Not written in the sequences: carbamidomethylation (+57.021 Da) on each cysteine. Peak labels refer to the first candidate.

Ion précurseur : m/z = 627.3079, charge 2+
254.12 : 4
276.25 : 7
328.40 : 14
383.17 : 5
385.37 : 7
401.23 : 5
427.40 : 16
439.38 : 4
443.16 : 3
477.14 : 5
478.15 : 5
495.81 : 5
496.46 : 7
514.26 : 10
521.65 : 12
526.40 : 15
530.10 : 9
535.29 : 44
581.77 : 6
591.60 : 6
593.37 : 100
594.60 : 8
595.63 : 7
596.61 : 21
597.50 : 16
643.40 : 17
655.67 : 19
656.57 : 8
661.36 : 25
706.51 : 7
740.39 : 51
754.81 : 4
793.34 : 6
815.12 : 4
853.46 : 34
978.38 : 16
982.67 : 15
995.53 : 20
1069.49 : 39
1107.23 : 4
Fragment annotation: 276.25 = y2 | 439.38 = y3 | 593.37 = y5 | 740.39 = y6 | 853.46 = y7 | 427.40 = y7 2+ | 982.67 = y8 | 1069.49 = y9 | 535.29 = y9 2+ | 401.23 = b4 | 514.26 = b5 | 661.36 = b6 | 978.38 = b9 | 526.40 = y9-H2O 2+ | 254.12 = b3-H2O | 383.17 = b4-H2O | 643.40 = b6-H2O
Suggested sequence: ALSELM[Oxidation]PGYEK - almost certain, 99%
Modifications: oxidation on M6
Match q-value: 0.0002
Protein match: 3'-5' exonuclease DinG (dinG, P54394)
Location: 249-259

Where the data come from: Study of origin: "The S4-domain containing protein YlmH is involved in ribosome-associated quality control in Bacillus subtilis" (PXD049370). The analysed material came from Bacillus subtilis subsp. subtilis str. 168. The sample: strain: 168; material: cells; medium: LB; extract: anti-FLAG affinity pull-down, in-gel tryptic digest. Digestion was done with trypsin. Data were collected on Q Exactive Plus. Expect fragment mass errors of up to 0.5 m/z.